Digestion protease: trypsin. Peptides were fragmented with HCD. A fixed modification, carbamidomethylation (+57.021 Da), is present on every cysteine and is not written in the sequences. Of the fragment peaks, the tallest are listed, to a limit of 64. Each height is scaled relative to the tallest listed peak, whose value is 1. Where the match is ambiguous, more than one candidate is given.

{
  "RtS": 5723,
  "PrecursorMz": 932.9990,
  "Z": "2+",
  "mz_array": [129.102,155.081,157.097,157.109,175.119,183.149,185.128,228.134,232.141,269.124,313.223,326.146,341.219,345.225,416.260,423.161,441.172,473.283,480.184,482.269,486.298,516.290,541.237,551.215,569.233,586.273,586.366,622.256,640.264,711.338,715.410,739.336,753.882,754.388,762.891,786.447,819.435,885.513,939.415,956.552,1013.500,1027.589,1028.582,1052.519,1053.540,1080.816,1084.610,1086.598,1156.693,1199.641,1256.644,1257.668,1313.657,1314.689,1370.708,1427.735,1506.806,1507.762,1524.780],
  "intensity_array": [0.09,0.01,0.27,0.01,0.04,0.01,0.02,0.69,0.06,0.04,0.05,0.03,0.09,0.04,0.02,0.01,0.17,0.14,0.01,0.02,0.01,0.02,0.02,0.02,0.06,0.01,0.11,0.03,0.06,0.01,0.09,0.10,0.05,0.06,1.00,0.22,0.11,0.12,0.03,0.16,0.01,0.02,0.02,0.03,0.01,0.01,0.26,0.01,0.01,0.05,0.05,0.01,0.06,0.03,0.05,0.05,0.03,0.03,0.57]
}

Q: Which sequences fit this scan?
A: (carb)-LALPGGGGDGAAVAEIGALGR
Confidence: almost certain

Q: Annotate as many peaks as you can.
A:
129.102	a1+
155.081	internal-PG
157.097	b1+
157.109	y1-H2O+
175.119	y1+
185.128	internal-AL
228.134	b2+
232.141	y2+
269.124	internal-PGGG
313.223	a3+
326.146	internal-PGGGG
341.219	b3+
345.225	y3+
416.260	y4+
441.172	internal-PGGGGD
473.283	y5+
586.366	y6+
715.410	y7+
753.882	y18-H2O++
754.388	y18-H2O++ iso1
762.891	y18++
786.447	y8+
819.435	y19++
885.513	y9+
956.552	y10+
1027.589	y11+
1084.610	y12+
1199.641	y13+
1370.708	y16+
1427.735	y17+
1507.762	y18-NH3+
1524.780	y18+

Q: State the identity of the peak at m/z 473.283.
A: Identity of m/z 473.283: y5+ - the last 5 residues (GALGR), charge 1+.